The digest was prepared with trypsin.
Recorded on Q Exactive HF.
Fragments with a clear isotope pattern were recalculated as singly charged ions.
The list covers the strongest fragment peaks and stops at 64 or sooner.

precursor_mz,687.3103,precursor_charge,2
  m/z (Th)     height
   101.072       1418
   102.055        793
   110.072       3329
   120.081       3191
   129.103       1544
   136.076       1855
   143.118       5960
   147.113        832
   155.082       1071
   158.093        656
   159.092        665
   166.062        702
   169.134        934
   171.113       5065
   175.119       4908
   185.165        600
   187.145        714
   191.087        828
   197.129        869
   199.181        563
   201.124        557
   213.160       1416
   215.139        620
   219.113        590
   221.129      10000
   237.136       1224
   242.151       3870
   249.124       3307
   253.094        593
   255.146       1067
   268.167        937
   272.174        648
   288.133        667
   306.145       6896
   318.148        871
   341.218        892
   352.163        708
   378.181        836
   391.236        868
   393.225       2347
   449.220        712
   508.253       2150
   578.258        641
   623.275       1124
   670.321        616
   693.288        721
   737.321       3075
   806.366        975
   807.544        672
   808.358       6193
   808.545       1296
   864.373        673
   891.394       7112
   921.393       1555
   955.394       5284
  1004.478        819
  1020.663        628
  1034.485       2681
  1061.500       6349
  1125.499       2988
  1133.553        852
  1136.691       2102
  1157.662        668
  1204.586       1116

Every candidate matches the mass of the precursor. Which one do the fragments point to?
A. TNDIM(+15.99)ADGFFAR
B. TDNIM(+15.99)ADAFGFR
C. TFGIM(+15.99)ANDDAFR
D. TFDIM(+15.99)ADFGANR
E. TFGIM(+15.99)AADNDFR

C, namely TFGIM(+15.99)ANDDAFR.

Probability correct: 99%
Peak annotations:
| m/z | ion |
|---|---|
| 221.129 | a_2 |
| 891.394 | y_8-CH4SO |
| 306.145 | b_3 |
| 1061.500 | y_10-CH4SO |
| 808.358 | y_7 |
| 143.118 | internal-GI-CO |
| 955.394 | y_8 |
| 171.113 | internal-GI |
| 175.119 | y_1 |
| 249.124 | b_2 |
| 120.081 | imm F |
| 737.321 | y_6 |
| 1125.499 | y_10 |
| 393.225 | y_3 |
| 508.253 | y_4 |
| 623.275 | y_5 |
| 318.148 | internal-GIM(+15.99) |
| 1004.478 | y_9-CH4SO |
| 288.133 | b_3-H2O |
| 158.093 | y_1-NH3 |
| 219.113 | internal-AF |